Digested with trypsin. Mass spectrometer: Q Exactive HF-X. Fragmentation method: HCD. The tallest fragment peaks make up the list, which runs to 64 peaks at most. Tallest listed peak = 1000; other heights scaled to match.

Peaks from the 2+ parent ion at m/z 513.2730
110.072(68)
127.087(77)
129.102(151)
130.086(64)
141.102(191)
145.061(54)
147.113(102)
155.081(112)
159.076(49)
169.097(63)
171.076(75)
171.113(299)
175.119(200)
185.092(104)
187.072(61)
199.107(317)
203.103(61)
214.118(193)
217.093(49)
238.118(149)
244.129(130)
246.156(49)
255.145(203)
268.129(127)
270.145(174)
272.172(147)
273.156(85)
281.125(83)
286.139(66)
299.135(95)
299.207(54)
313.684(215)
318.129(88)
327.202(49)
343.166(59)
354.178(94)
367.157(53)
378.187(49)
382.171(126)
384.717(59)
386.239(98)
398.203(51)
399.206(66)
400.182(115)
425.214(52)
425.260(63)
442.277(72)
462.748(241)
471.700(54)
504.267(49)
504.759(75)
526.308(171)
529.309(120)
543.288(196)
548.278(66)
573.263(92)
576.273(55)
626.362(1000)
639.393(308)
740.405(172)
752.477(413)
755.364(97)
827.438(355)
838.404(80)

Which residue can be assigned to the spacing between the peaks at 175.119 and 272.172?
The two peaks differ by 97.053; this matches proline (P), residue mass 97.053.

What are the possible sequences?
1. TPSNPSAVPR (prob. 99%)

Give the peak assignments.
y6 (626.362), y8 (827.438), b2 (199.107), a2 (171.113), y9 2+ (462.748), y6 2+ (313.684), y2-NH3 (255.145), y1 (175.119), y7 (740.405), y2 (272.172), b3-H2O (268.129), b4-H2O (382.171), y5 (529.309), b4 (400.182), int(PS) (185.092), int(PSN) (299.135), int(PSN-H2O) (281.125), parent-NH3 2+ (504.759), y4 (442.277), b3 (286.139), int(SA) (159.076), parent-H2O 2+ (504.267)

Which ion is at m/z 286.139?
m/z 286.139: b3, the first 3 residues (TPS), charge 1+.

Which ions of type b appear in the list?
b2, b3 and b4.